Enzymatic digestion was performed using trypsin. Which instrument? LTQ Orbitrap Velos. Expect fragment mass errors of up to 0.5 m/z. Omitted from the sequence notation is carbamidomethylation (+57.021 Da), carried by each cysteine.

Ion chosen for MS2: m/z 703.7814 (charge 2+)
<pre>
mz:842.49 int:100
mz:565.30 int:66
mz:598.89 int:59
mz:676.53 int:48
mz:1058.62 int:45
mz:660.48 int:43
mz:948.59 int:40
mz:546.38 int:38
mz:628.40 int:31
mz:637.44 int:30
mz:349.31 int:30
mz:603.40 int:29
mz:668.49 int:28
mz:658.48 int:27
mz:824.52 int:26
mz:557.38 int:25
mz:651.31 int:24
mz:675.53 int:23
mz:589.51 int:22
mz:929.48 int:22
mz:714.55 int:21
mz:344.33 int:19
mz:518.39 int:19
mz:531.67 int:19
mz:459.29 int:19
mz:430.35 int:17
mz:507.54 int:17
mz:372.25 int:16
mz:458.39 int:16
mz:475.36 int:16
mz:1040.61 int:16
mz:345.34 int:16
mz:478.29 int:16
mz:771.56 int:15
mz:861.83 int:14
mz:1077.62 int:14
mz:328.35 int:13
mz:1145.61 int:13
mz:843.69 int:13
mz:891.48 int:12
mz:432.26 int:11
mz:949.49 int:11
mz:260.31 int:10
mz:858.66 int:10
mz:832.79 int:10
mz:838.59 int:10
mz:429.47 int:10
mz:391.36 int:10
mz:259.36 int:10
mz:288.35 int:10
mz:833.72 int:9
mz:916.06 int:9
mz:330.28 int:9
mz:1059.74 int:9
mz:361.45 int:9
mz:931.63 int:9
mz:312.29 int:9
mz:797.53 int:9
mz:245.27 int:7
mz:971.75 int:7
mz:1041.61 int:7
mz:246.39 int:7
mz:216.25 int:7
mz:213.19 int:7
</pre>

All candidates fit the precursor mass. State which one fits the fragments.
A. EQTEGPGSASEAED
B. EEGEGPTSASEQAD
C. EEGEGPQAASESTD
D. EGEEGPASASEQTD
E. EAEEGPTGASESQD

E = EAEEGPTGASESQD.

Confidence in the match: firm
Fragment ions:
842.49	b9
565.30	y5
1058.62	b11
948.59	y10
349.31	y3
824.52	b9-H2O
929.48	b10
714.55	b7
459.29	b4
1040.61	b11-H2O
478.29	y4
771.56	b8
1077.62	y11
1145.61	b12
843.69	b9 iso1
891.48	y9
949.49	y10 iso1
330.28	b3
1059.74	b11 iso1
312.29	b3-H2O
245.27	y2-NH3
1041.61	b11-H2O iso1